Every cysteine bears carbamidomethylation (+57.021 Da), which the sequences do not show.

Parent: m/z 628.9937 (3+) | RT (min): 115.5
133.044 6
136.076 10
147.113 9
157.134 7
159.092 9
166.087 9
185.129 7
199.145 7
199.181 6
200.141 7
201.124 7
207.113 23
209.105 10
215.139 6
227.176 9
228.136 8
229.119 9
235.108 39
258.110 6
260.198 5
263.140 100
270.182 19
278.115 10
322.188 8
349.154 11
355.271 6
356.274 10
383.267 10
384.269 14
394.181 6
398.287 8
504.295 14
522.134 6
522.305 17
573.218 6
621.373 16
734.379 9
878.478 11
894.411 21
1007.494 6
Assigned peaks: y1 +K (147.113), y2 +L (260.198), y6 (734.379), y7 +C (894.411), y8 +L (1007.494), b2 +AH (209.105), b3 +L (322.188), b5 +TV (522.305), b6 +V (621.373), b8 +QE (878.478), y3-H2O (355.271), b5-H2O (504.295), int(CDMD) (522.134), imm(C(cam)) (133.044)
Sequence: AHLTVVQELCDMDLLK
Certainty: 0.99
Mods: only the fixed ones
Elemental formula: C81H137N21O26S2
Calculated monoisotopic mass: 1883.9485 Da
Share of listed intensity explained: 28%
Cleavages seen: 9 of 15
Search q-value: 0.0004
Source protein: Vitellogenin (NEMVEDRAFT_v1g205229, A7S177)
Protein positions: 490-505
Taxon: Nematostella vectensis
Measured neutral mass: 1883.959 Da

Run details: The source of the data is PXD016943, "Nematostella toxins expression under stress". Organism of origin: Nematostella vectensis. Experimental condition: material: whole polyps (3 females pooled); strain: North Carolina population; treatment: control (20 °C, normal conditions). For digestion, trypsin was used. Setup: Q Exactive, HCD.